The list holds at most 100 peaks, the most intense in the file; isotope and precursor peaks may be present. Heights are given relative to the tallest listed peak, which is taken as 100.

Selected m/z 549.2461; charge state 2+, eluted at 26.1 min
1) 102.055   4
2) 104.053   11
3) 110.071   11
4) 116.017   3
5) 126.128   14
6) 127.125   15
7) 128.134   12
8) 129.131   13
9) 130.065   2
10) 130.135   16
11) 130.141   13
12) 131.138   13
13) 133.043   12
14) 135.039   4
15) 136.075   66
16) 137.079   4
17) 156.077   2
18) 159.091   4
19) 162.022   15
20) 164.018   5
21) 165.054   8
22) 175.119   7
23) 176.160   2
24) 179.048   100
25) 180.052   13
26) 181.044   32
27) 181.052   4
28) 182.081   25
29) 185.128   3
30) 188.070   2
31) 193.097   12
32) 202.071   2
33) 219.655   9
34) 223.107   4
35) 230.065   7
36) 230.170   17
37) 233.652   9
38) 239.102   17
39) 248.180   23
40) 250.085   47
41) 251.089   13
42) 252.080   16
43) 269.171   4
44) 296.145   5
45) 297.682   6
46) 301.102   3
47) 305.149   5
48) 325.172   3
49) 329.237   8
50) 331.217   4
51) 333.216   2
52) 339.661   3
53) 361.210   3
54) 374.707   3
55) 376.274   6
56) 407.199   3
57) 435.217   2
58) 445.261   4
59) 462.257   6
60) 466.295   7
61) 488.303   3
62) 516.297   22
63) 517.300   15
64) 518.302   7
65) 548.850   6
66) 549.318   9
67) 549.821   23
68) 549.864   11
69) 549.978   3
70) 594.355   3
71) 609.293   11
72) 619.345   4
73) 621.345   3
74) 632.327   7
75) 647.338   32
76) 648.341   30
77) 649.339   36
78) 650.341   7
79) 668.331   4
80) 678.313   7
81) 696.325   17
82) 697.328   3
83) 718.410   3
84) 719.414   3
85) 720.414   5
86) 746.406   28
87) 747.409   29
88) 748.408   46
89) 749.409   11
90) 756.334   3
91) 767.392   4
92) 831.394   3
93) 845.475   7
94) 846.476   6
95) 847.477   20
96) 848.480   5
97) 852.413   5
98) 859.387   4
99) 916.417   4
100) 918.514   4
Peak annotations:
- Imm-M, 104.053
- reporter ion, 126.128
- reporter ion, 127.125
- reporter ion, 128.134
- reporter ion, 129.131
- reporter ion, 130.135
- reporter ion, 130.141
- reporter ion, 131.138
- Imm-Y, 136.075
- Imm-Y isotope, 137.079
- y1, 182.081
- intact tag, 230.170
- y2, 239.102
- a1, 333.216
- b1, 361.210
- b2, 462.257
- b3, 609.293
- b4-CH4SO, 632.327
- a4, 668.331
- b4-H2O, 678.313
- b4, 696.325
- b4 isotope, 697.328
- a5, 831.394
- b6-CH4SO, 852.413
- b5, 859.387
- b6, 916.417
Suggested sequence: (tmt)-MTM(ox)SYGY
Posterior probability: 0.80
Neutral mass: 1096.478 Da

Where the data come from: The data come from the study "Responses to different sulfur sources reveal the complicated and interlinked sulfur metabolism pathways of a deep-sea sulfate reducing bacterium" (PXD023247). Taxonomy: Oceanidesulfovibrio marinus. Sample details: run type: fraction series; strain: CS1; material: cells. Proteolysis was carried out with trypsin. Precursors were fragmented using HCD; instrument: Q Exactive Plus.